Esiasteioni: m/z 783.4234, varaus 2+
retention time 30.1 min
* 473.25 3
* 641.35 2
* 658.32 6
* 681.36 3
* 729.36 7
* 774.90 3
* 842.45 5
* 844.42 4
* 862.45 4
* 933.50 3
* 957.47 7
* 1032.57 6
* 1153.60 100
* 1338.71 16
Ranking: {"NLGKPVDLAGQYYK": 0.99}
Calculated mass: 1564.8249 Da
Precursor mass error: +4.7 ppm
Matched intensity: 84%
Measured neutral mass: 1564.832 Da
Residues the ladder does not order: N1-L2, P5-V6, G10-K14
Fragment ions: y11++ (641.35), y5+ (658.32), y6+ (729.36), y7+ (842.45), y8+ (957.47), y10+ (1153.60), y12+ (1338.71)

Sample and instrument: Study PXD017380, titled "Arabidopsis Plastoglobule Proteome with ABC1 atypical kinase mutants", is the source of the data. The material is from Arabidopsis thaliana. The sample: strain: Col-0; time: 2.5 weeks growth; medium: soil, 16 hour photoperiod. Proteins were digested with trypsin. Instrument used: Q Exactive.